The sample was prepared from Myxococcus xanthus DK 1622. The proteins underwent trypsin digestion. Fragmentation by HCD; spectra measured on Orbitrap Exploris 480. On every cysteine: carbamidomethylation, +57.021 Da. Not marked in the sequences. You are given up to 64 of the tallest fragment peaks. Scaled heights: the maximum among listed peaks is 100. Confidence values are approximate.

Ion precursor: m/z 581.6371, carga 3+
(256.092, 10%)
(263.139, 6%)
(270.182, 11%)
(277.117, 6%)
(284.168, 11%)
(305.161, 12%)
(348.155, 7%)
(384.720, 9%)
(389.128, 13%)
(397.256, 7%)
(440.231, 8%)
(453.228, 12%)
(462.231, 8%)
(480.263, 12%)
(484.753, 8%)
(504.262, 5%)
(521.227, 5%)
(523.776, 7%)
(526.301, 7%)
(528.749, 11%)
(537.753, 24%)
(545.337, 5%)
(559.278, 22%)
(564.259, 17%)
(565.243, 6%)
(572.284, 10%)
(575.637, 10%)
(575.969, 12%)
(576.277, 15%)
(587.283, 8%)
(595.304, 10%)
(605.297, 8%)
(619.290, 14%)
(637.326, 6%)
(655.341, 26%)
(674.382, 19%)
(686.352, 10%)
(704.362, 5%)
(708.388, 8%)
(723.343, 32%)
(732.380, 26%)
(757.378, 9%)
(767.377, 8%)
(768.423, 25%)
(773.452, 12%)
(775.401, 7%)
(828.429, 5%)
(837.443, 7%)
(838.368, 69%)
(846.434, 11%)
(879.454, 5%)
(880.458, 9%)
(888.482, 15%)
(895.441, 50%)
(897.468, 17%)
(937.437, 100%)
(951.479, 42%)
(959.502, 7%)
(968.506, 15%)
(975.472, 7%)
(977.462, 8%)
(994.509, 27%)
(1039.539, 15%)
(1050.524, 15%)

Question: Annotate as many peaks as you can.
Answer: 284.17 = y2 +HK; 397.26 = y3 +L; 526.30 = y4 +E; 655.34 = y5 +E; 768.42 = y6 +I; 384.72 = y6^2; 897.47 = y7 +E; 968.51 = y8 +A; 484.75 = y8^2; 1039.54 = y9 +A; 605.30 = b5; 704.36 = b6 +V; 775.40 = b7 +A; 846.43 = b8 +A; 975.47 = b9 +E; 637.33 = y5-H2O; 879.45 = y7-H2O; 440.23 = y7-H2O^2; 951.48 = y8-NH3; 587.28 = b5-H2O; 686.35 = b6-H2O; 757.38 = b7-H2O; 828.43 = b8-H2O; 575.64 = p-H2O^3; 575.97 = p-NH3^3; 348.16 = FEA internal

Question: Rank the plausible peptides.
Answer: EKFEAVAAEIEELHK - confident

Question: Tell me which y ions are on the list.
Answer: y2, y3, y4, y5, y6, y7, y8 and y9.